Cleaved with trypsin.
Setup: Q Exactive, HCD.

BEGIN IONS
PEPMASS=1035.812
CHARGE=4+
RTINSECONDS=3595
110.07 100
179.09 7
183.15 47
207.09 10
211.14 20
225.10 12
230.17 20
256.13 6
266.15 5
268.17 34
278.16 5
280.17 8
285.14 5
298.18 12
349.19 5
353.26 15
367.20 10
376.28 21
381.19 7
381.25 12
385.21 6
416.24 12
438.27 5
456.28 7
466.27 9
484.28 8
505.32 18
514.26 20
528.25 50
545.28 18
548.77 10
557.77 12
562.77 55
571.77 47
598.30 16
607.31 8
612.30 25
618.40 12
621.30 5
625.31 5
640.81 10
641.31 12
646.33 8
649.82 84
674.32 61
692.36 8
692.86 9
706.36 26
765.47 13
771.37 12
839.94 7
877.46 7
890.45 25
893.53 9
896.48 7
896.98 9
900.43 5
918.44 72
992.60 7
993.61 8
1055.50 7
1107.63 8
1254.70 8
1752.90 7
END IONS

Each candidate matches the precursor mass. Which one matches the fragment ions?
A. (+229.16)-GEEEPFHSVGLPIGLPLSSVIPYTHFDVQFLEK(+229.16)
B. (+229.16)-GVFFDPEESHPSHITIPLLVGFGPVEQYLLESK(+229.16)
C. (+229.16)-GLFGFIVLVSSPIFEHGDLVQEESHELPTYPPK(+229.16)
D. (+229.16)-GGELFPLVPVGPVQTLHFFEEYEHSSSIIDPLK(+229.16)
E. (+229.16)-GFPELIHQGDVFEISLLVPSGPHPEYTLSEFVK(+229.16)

A, that is, (+229.16)-GEEEPFHSVGLPIGLPLSSVIPYTHFDVQFLEK(+229.16).

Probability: 99%
Fragment ions: imm. H (110.07); LP-CO internal (183.15); HS-H2O internal (207.09); LP internal (211.14); HS internal (225.10); tag ion (230.17); GLP internal (268.17); PLS-H2O internal (280.17); FH internal (285.14); PLS internal (298.18); y1 (376.28); HSVG internal (381.19); GLPI internal (381.25); PLSS internal (385.21); b2 (416.24); PLSSV internal (484.28); y2 (505.32); b7++ (528.25); b3 (545.28); b8-H2O++ (562.77); b8++ (571.77); b9-H2O++ (612.30); y3 (618.40); b9++ (621.30); PFHSVG internal (625.31); b10-H2O++ (640.81); b10-H2O++ M+1 (641.31); b10++ (649.82); b4 (674.32); b11++ (706.36); y4 (765.47); b5 (771.37); b14++ (839.94); a6 (890.45); y5 (893.53); b15++ (896.48); b15++ M+1 (896.98); b6-H2O (900.43); b6 (918.44); y6 (992.60); y6 M+1 (993.61); b7 (1055.50); y7 (1107.63); y8 (1254.70)